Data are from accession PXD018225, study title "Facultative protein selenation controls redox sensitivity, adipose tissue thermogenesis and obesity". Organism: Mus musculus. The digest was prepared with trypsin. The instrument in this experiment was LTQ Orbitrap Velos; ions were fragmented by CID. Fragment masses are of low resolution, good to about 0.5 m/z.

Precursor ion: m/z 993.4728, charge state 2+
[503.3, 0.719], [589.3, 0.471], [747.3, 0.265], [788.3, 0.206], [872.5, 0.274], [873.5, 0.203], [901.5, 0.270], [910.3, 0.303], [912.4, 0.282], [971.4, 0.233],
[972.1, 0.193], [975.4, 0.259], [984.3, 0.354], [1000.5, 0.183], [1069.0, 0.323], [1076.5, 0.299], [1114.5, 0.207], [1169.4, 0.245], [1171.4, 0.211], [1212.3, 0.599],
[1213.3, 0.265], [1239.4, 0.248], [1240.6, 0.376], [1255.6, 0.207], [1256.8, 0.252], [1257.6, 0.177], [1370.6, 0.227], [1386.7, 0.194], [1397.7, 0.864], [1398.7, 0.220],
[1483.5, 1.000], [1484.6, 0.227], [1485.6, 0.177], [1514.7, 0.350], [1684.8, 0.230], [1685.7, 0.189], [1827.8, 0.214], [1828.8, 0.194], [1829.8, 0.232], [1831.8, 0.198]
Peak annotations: 589.3 is y(3) | 975.4 is y(7) | 1076.5 is y(8) | 1239.4 is y(9) | 1370.6 is y(10) | 1483.5 is y(11) | 503.3 is b(3) | 747.3 is b(5) | 910.3 is b(6) | 1169.4 is b(9) | 1397.7 is b(11) | 984.3 is precursor-H2O++ | 1398.7 is b(11) isotope | 1484.6 is y(11) isotope
Candidate peptides: {"(tmt)-GTDIMYTGTLDC(nem)WR": "almost certain, 99%"}
Molecular formula: C84[13C]4H133N20[15N]O27S2
Monoisotopic mass: 1984.9226 Da
Precursor error: +4.3 ppm
Intensity explained: 47%
Bonds covered: 7 of 13
From protein: ADP/ATP translocase 2 (Slc25a5, P51881)
Residues: 246-259
Species: Mus musculus
Observed mass: 1984.931 Da
Order not fixed by the main ion series: G1-D3, G8-T9, L10-D11, C12-R14